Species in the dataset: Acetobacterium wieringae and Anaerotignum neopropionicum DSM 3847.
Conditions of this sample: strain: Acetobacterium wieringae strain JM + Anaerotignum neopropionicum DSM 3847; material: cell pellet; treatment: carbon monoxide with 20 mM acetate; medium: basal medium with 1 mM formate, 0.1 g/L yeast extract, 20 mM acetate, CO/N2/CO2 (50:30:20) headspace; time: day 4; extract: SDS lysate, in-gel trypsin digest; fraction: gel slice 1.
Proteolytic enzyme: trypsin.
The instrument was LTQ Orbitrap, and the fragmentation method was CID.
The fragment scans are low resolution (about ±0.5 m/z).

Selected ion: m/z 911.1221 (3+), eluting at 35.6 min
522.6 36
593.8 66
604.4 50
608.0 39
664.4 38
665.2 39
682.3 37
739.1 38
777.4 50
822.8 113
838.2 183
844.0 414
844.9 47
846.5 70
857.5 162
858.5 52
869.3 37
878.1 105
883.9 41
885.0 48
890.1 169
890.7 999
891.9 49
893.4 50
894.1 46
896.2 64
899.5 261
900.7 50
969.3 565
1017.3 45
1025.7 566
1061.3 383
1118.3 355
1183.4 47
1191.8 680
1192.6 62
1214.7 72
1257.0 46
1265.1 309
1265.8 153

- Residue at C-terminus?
  Lysine [K].

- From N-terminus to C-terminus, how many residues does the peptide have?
  25 amino acid residues.

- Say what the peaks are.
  {"y22 2+": 1191.8, "y19 2+": 1025.7, "y18 2+": 969.3, "y23 3+": 844.0, "y20 2+": 1061.3, "y21 2+": 1118.3, "y23 2+": 1265.1, "y16 2+": 890.1, "y8": 857.5, "y11": 1214.7, "y15 2+": 846.5, "b8": 896.2, "y8 isotope": 858.5, "y5": 604.4, "b7-H2O": 777.4, "b6-NH3": 665.2, "y11 2+": 608.0, "b6-H2O": 664.4, "y13 2+": 739.1, "b6": 682.3}

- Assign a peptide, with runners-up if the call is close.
  TTM[Oxidation]FNALTGSSQYVGNWPGVTVEKK
Reliability: 99%

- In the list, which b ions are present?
  b6 and b8.